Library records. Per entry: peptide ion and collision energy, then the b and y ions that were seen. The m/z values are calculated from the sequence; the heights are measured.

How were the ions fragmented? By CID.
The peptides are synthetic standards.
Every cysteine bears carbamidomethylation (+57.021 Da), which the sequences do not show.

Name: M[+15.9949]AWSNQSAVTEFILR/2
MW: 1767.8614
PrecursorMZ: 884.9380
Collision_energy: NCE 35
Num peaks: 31
288.203 7 y_2
401.287 14 y_3
405.159 25 b_3
439.261 1 y_7++
492.191 11 b_4
518.295 1 y_9++
548.355 37 y_4
582.325 5 y_10++
606.234 6 b_5
639.346 5 y_11++
677.398 27 y_5
734.293 21 b_6
775.902 39 y_13++
778.446 100 y_6
811.420 11 y_14++
821.325 27 b_7
877.514 42 y_7
892.362 7 b_8
948.551 34 y_8
991.430 27 b_9
1035.583 63 y_9
1092.478 10 b_10
1163.642 23 y_10
1221.521 12 b_11
1277.685 37 y_11
1364.717 57 y_12
1368.589 10 b_12
1481.673 11 b_13
1550.796 10 y_13
1594.757 9 b_14
1621.833 1 y_14

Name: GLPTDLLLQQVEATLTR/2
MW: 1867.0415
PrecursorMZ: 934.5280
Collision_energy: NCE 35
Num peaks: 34
276.167 1 y_2
369.213 1 b_4
389.251 2 y_3
459.256 1 y_8++
484.240 1 b_5
490.298 3 y_4
523.285 1 y_9++
561.336 3 y_5
597.324 3 b_6
636.370 1 y_11++
690.378 4 y_6
692.912 1 y_12++
710.408 3 b_7
750.425 2 y_13++
789.446 5 y_7
823.492 4 b_8
849.475 100 y_15++
906.017 12 y_16++
917.505 15 y_8
951.551 1 b_9
1045.564 9 y_9
1079.609 1 b_10
1158.648 9 y_10
1178.678 1 b_11
1271.732 10 y_11
1307.721 1 b_12
1378.758 1 b_13
1384.816 5 y_12
1479.805 1 b_14
1499.843 2 y_13
1592.889 1 b_15
1600.891 1 y_14
1693.937 1 b_16
1697.943 1 y_15

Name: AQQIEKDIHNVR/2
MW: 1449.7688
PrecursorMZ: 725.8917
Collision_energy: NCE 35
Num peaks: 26
274.187 3 y_2
328.162 20 b_3
377.204 4 y_6++
388.230 19 y_3
407.209 6 b_7++
441.246 22 b_4
441.251 22 y_7++
525.289 40 y_4
532.280 20 b_9++
562.315 27 y_9++
570.288 18 b_5
589.302 8 b_10++
626.344 87 y_10++
638.373 100 y_5
690.373 63 y_11++
698.383 69 b_6
753.400 67 y_6
813.410 48 b_7
881.495 73 y_7
926.494 24 b_8
1010.538 66 y_8
1063.553 21 b_9
1123.622 49 y_9
1177.596 7 b_10
1251.680 21 y_10
1276.664 15 b_11

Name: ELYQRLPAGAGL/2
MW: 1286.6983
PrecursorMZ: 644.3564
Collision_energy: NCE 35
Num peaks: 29
189.123 5 y_2
243.134 2 b_2
260.160 3 y_3
317.182 11 y_4
377.732 1 y_8++
388.219 6 y_5
402.224 1 b_6++
406.197 3 b_3
441.761 2 y_9++
450.751 1 b_7++
485.272 100 y_6
486.269 20 b_8++
514.780 3 b_9++
523.293 21 y_10++
534.256 3 b_4
550.298 52 b_10++
578.809 41 b_11++
579.835 2 y_11++
598.356 16 y_7
690.357 11 b_5
754.457 17 y_8
803.441 69 b_6
882.516 15 y_9
900.494 3 b_7
971.531 21 b_8
1028.552 7 b_9
1045.579 10 y_10
1099.589 4 b_10
1156.611 1 b_11

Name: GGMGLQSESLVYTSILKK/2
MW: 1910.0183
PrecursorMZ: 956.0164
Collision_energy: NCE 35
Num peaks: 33
275.208 4 y_2
303.112 7 b_4
388.292 33 y_3
416.196 17 b_5
501.376 16 y_4
544.255 15 b_6
576.355 11 y_10++
588.408 18 y_5
631.287 7 b_7
684.393 16 y_12++
689.456 38 y_6
748.422 24 y_13++
760.329 10 b_8
804.964 20 y_14++
833.475 54 y_15++
847.361 24 b_9
852.519 99 y_7
898.995 54 y_16++
927.506 48 y_17++
1059.514 19 b_11
1064.671 32 y_9
1151.703 76 y_10
1222.577 19 b_12
1280.746 42 y_11
1323.625 4 b_13
1367.778 100 y_12
1410.657 6 b_14
1495.837 54 y_13
1523.741 4 b_15
1608.921 8 y_14
1636.825 7 b_16
1665.942 3 y_15
1764.920 11 b_17

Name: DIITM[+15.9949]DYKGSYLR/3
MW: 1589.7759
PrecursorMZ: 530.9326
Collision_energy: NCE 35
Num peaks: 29
175.119 1 y_1
226.137 1 y_3++
229.118 12 b_2
269.653 1 y_4++
288.203 1 y_2
298.164 1 y_5++
342.202 4 b_3
362.211 1 y_6++
443.250 1 b_4
443.743 3 y_7++
451.266 1 y_3
498.739 2 b_8++
501.256 1 y_8++
538.298 1 y_4
570.766 1 b_10++
574.774 4 y_9++
590.285 1 b_5
595.320 2 y_5
625.298 27 y_10++
652.297 1 b_11++
681.840 100 y_11++
705.312 1 b_6
708.839 1 b_12++
723.415 1 y_6
738.382 1 y_12++
868.376 1 b_7
886.478 1 y_7
1001.505 1 y_8
1053.492 1 b_9

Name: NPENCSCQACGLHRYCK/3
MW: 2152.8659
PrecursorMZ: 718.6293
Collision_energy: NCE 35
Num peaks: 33
212.103 2 b_2
307.143 4 y_2
341.146 5 b_3
382.187 4 y_5++
455.188 1 b_4
467.240 2 y_7++
470.207 2 y_3
547.255 4 y_8++
582.774 5 y_9++
615.219 6 b_5
626.308 4 y_4
646.803 4 y_10++
702.251 7 b_6
726.818 5 y_11++
763.367 3 y_5
764.790 2 b_13++
770.334 11 y_12++
842.841 3 b_14++
850.350 26 y_13++
862.282 2 b_7
876.451 1 y_6
907.371 100 y_14++
924.372 3 b_15++
933.472 2 y_7
971.892 31 y_15++
990.340 2 b_8
1004.387 4 b_16++
1020.419 6 y_16++
1061.378 1 b_9
1164.540 1 y_9
1221.408 1 b_10
1292.599 1 y_10
1391.514 1 b_12

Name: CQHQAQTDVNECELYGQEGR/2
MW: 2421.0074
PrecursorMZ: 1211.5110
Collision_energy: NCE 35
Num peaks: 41
361.183 2 y_3
426.155 8 b_3
489.242 2 y_4
546.263 32 y_5
554.214 13 b_4
620.767 1 y_10++
625.251 13 b_5
656.273 1 b_11++
709.326 27 y_6
736.288 10 b_12++
753.310 14 b_6
822.410 24 y_7
835.360 1 y_14++
854.357 5 b_7
899.389 1 y_15++
934.908 4 y_16++
938.883 1 b_15++
951.453 20 y_8
969.384 31 b_8
998.937 4 y_17++
1067.466 100 y_18++
1068.453 31 b_9
1095.944 1 b_18++
1111.484 30 y_9
1124.455 1 b_19++
1131.496 1 y_19++
1182.496 10 b_10
1240.526 17 y_10
1311.538 11 b_11
1354.569 53 y_11
1453.638 57 y_12
1471.569 3 b_12
1568.665 27 y_13
1600.611 9 b_13
1669.712 37 y_14
1713.696 11 b_14
1797.771 16 y_15
1868.808 40 y_16
1876.759 16 b_15
1933.780 2 b_16
1996.866 12 y_17

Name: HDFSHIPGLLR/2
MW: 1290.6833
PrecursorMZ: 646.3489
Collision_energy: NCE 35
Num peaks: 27
253.093 19 b_2
278.184 1 y_5++
288.203 2 y_2
400.162 6 b_3
401.287 1 y_3
403.256 5 y_7++
417.698 1 b_7++
446.209 1 b_8++
446.772 2 y_8++
458.309 3 y_4
487.194 6 b_4
502.751 1 b_9++
520.306 6 y_9++
555.361 100 y_5
559.293 2 b_10++
577.819 27 y_10++
624.253 17 b_5
668.445 24 y_6
737.337 56 b_6
805.504 23 y_7
834.389 1 b_7
891.411 1 b_8
892.536 30 y_8
1004.495 3 b_9
1039.605 49 y_9
1117.579 5 b_10
1154.632 8 y_10

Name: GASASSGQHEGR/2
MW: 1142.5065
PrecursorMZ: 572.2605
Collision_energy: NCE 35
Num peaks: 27
175.119 8 y_1
216.098 5 b_3
232.140 19 y_2
287.135 4 b_4
342.165 6 y_6++
361.183 21 y_3
374.167 5 b_5
385.681 9 y_7++
392.173 6 b_9++
429.197 31 y_8++
456.694 6 b_10++
461.199 14 b_6
464.715 44 y_9++
485.205 11 b_11++
498.242 53 y_4
508.231 100 y_10++
543.750 16 y_11++
626.300 14 y_5
646.279 8 b_8
683.322 53 y_6
770.354 50 y_7
783.338 21 b_9
857.386 62 y_8
912.381 22 b_10
928.423 7 y_9
969.402 10 b_11
1015.455 10 y_10

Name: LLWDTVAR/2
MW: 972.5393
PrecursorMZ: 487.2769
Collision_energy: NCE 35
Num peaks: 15
175.119 1 y_1
227.175 26 b_2
246.156 3 y_2
345.224 3 y_3
374.193 15 y_6++
413.255 5 b_3
430.735 1 y_7++
446.272 5 y_4
528.282 3 b_4
561.299 12 y_5
629.329 2 b_5
728.398 2 b_6
747.378 100 y_6
799.435 1 b_7
860.462 2 y_7

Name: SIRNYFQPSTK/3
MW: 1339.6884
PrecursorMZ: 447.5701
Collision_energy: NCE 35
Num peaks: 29
147.113 2 y_1
168.100 1 y_3++
179.116 1 b_3++
201.123 6 b_2
216.626 8 y_4++
236.137 1 b_4++
248.160 1 y_2
280.656 2 y_5++
317.669 5 b_5++
335.193 2 y_3
354.190 4 y_6++
357.224 1 b_3
391.203 20 b_6++
432.245 100 y_4
435.721 10 y_7++
455.233 21 b_7++
471.267 3 b_4
503.759 1 b_8++
547.275 2 b_9++
560.304 33 y_5
570.793 17 y_9++
597.799 3 b_10++
627.336 1 y_10++
634.331 9 b_5
707.372 5 y_6
781.399 6 b_6
870.436 1 y_7
909.458 3 b_7
984.479 1 y_8

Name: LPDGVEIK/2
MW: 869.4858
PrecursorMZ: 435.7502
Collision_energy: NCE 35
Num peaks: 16
147.113 6 y_1
211.144 5 b_2
260.197 14 y_2
273.168 1 y_5++
326.171 8 b_3
330.682 3 y_6++
379.208 100 y_7++
383.193 4 b_4
389.239 4 y_3
482.261 2 b_5
488.308 7 y_4
545.329 9 y_5
611.304 12 b_6
660.356 18 y_6
724.388 5 b_7
757.409 20 y_7